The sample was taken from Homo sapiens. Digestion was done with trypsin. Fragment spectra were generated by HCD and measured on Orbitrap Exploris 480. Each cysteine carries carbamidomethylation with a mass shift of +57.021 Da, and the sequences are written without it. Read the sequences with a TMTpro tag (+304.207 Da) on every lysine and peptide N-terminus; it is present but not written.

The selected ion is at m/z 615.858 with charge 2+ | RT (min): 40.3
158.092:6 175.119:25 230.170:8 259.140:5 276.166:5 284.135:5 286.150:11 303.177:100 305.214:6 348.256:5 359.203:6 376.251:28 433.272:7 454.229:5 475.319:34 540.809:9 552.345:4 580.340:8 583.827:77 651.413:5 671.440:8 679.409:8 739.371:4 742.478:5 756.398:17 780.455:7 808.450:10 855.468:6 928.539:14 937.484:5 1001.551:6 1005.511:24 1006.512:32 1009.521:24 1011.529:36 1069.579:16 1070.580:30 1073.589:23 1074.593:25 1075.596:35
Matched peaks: {"175.119": "y1+ +R", "303.177": "y2+ +Q", "756.398": "y7+", "855.468": "y8+ +V", "376.251": "b1+ +A", "475.319": "b2+ +V", "671.440": "b4+ +PV", "742.478": "b5+ +A", "928.539": "b7+ +AD", "158.092": "y1-NH3+", "286.150": "y2-NH3+", "739.371": "y7-NH3+", "348.256": "a1+", "454.229": "int PVAAD", "305.214": "cleaved tag"}
Top hit: AVPVAADQR
Assignment confidence: 99%
Calculated mass: 1229.7053 Da; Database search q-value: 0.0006; Precursor neutral mass: 1229.701 Da; Order not fixed by the main ion series: P3-V4, A6-D7